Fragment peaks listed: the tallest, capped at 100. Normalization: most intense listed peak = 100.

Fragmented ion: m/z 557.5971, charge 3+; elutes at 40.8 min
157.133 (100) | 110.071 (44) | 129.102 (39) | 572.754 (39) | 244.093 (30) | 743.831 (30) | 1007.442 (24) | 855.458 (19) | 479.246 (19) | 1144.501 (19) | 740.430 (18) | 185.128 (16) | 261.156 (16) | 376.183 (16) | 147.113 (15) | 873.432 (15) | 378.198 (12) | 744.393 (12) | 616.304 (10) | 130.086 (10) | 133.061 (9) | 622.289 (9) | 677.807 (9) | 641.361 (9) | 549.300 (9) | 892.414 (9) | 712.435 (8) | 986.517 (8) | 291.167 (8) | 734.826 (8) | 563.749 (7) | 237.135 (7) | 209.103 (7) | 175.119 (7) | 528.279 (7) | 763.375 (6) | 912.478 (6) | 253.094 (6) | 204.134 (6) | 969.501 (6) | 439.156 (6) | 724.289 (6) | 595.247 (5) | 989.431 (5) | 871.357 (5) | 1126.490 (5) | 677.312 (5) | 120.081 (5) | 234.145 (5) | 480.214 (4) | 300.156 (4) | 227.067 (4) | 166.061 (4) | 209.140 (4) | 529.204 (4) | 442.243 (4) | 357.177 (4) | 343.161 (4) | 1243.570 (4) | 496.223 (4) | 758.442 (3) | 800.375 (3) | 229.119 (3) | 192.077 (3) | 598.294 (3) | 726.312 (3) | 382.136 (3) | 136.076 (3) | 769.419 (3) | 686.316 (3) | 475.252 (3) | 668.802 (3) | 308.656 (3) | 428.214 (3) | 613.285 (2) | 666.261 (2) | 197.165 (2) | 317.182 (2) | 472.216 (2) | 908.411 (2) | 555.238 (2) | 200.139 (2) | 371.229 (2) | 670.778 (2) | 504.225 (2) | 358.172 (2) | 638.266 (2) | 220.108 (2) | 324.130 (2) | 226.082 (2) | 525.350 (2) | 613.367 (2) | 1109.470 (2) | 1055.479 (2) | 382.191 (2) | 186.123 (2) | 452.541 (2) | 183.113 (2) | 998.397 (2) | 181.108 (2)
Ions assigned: y1 at 147.11 | y2 at 234.15 | y3 at 291.17 | y4 at 378.20 | y5 at 479.25 | y6 at 616.30 | y6++ at 308.66 | y7 at 763.38 | y7++ at 382.19 | y8 at 892.41 | y9 at 1007.44 | y9++ at 504.23 | y10 at 1144.50 | y10++ at 572.75 | y11 at 1243.57 | y11++ at 622.29 | y12++ at 686.32 | y13++ at 743.83 | y13+++ at 496.22 | y14++ at 800.38 | b2 at 185.13 | b3 at 300.16 | b4 at 428.21 | b8 at 908.41 | b9 at 1055.48 | y1-H2O at 129.10 | y1-NH3 at 130.09 | y6-H2O at 598.29 | y9-H2O at 989.43 | y10-H2O at 1126.49 | y10-H2O++ at 563.75 | y11-H2O++ at 613.29 | y12-H2O++ at 677.31 | y12-NH3++ at 677.81 | y13-H2O++ at 734.83 | a2 at 157.13 | internal-VH-CO at 209.14 | internal-ID at 229.12 | internal-VH at 237.14 | internal-DQ at 244.09 | internal-HD at 253.09 | internal-DQV at 343.16 | internal-IDQ at 357.18 | internal-HDE at 382.14 | internal-HDEF at 529.20 | imm(H) at 110.07 | imm(F) at 120.08
Candidate: AIDQVHDEFHTSGSK [firm, 99%]
Mods: none; Calculated monoisotopic mass: 1669.7696 Da; Observed mass: 1669.769 Da
Probable co-eluting peptide: KLNLGDDVNK [z=2] - y2 at 261.16 | y4 at 475.25 | b6 at 641.36 | b8 at 855.46 | b9 at 969.50

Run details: Proteolytic enzyme: trypsin. Run on Orbitrap Exploris 480, fragmented with HCD.